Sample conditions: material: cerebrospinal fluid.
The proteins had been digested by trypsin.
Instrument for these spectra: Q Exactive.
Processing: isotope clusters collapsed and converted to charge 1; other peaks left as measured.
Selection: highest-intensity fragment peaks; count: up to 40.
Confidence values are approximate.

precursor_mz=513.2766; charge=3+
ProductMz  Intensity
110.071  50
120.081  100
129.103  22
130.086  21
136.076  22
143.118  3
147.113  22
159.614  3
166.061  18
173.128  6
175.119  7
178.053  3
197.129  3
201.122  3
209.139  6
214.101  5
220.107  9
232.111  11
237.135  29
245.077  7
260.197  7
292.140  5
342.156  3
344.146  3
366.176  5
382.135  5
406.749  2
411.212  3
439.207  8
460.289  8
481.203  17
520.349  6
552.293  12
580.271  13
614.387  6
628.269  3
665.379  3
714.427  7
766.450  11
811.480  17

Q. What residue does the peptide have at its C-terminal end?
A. Lysine (K)

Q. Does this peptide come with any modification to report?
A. The answer is no.

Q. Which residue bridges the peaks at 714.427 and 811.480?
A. Delta = 97.053; match: proline (P) (residue mass 97.053).

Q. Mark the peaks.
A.
| m/z | ion |
|---|---|
| 110.07 | immonium H |
| 120.08 | immonium F |
| 129.10 | y1-H2O |
| 130.09 | y1-NH3 |
| 147.11 | y1 |
| 209.14 | a2 |
| 237.14 | b2 |
| 245.08 | int ED |
| 260.20 | y2 |
| 292.14 | int PGH |
| 342.16 | int GHF |
| 344.15 | int EDV |
| 366.18 | b3 |
| 382.14 | int HED |
| 439.21 | int FPGH |
| 481.20 | b4 |
| 520.35 | y4 |
| 552.29 | int PGHFI |
| 580.27 | b5 |
| 665.38 | int PGHFIL |
| 714.43 | y6 |
| 811.48 | y7 |

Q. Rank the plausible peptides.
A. {"VHEDVFPGHFILK": 0.99}

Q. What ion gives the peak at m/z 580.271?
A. It is b5 at m/z 580.271: the first 5 residues (VHEDV), charge 1+.

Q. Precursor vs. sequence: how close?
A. Taking 513.2769 as the calculated m/z, the error equals -0.6 ppm.

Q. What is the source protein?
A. Protocadherin Fat 2 (FAT2, Q9NYQ8), residues 3020 to 3032.

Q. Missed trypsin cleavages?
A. Missed sites: 0.